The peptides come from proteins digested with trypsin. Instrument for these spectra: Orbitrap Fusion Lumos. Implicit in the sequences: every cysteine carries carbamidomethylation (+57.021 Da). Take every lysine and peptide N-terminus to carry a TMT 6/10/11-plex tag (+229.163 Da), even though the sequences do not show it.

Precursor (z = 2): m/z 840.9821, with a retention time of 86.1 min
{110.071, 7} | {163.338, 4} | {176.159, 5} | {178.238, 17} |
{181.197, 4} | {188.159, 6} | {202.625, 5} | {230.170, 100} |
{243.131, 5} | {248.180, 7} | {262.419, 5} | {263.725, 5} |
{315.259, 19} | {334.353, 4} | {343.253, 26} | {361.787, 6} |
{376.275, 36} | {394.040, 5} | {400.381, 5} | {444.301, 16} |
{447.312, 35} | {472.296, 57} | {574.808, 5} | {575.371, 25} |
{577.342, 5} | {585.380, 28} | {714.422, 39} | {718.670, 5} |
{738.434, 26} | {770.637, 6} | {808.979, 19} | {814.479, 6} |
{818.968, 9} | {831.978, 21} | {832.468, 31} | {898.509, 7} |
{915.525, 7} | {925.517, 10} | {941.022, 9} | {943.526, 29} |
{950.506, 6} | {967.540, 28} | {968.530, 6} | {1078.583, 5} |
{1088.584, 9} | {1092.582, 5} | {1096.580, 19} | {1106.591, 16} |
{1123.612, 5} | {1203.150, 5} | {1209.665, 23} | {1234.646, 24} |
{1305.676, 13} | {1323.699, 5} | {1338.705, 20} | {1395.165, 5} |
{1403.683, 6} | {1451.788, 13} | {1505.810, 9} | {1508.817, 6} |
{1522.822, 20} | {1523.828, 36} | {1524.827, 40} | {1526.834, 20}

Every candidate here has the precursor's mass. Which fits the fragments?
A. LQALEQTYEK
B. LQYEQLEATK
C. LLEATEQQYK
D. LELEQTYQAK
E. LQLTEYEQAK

D = LELEQTYQAK.

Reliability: very strong, 99%
Ion assignments: 376.275 = y1 | 447.312 = y2 | 575.371 = y3 | 738.434 = y4 | 967.540 = y6 | 1096.580 = y7 | 1209.665 = y8 | 1338.705 = y9 | 343.253 = b1 | 472.296 = b2 | 585.380 = b3 | 714.422 = b4 | 943.526 = b6 | 1106.591 = b7 | 1234.646 = b8 | 1305.676 = b9 | 950.506 = y6-NH3 | 925.517 = b6-H2O | 1088.584 = b7-H2O | 315.259 = a1 | 444.301 = a2 | 831.978 = prec-H2O++ | 832.468 = prec-NH3++ | 243.131 = internal-EL | 230.170 = intact tag